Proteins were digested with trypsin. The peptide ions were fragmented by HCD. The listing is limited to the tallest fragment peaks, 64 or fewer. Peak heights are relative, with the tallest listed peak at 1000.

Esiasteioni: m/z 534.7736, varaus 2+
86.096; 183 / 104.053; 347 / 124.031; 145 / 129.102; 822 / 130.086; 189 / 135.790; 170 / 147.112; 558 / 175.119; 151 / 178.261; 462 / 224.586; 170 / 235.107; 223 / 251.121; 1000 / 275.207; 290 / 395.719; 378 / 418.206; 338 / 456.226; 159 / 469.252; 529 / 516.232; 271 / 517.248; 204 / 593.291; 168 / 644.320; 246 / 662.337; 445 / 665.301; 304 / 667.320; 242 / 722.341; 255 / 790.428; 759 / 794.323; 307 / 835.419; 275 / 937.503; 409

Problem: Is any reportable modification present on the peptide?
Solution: No, nothing to report.

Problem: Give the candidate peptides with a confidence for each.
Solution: MFKEEEKK
Probability correct: 99%

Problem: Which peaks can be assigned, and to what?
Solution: a2 (251.121); y1-H2O (129.102); y6 (790.428); y1 (147.112); y7 2+ (469.252); y5 (662.337); y7 (937.503); y6 2+ (395.719); imm. M (104.053); b6 (794.323); b5 (665.301); y2 (275.207); KEEE internal (516.232); y5-H2O (644.320); y1-NH3 (130.086)

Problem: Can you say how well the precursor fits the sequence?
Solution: Against the calculated m/z of 534.7733, the error is +0.5 ppm.

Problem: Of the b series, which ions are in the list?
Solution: b5 and b6.